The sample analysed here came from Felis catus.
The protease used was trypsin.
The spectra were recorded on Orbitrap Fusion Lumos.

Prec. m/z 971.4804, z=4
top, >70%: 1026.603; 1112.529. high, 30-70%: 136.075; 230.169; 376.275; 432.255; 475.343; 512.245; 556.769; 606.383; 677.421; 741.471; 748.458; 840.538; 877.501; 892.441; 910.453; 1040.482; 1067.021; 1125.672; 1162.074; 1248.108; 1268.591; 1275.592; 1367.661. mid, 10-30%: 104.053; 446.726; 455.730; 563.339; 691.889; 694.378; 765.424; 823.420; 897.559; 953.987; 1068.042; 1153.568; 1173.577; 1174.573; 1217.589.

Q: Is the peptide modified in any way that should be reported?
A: Yes, list a TMT 6/10/11-plex tag on the N-terminus, carbamidomethylation on C23 and a TMT 6/10/11-plex tag on K31.

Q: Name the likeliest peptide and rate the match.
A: (tmt)-AYVMESMAYLTAGMLDRPGFPDC(cam)SIEAAMVK(tmt)
How sure: secure

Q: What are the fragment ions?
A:
104.053  imm M
136.075  imm Y
230.169  tag ion
376.275  y1
475.343  y2
563.339  b3
606.383  y3
677.421  y4
694.378  b4
748.458  y5
823.420  b5
877.501  y6
892.441  b6-H2O
910.453  b6
953.987  y15 2+
1067.021  b17 2+
1068.042  y17 2+
1112.529  b8
1153.568  y19-NH3 2+
1162.074  y19 2+
1217.589  b20 2+
1248.108  y21 2+
1275.592  b9
Likely co-fragmented peptide: (tmt)-ILVEGVGEVQEYVDIC(cam)DYAVGLSR (3+), giving y4 432.255, b5 741.471, y7 765.424, b6 840.538, b7 897.559, b8 1026.603, y9 1040.482, b9 1125.672, y11 1268.591, y12 1367.661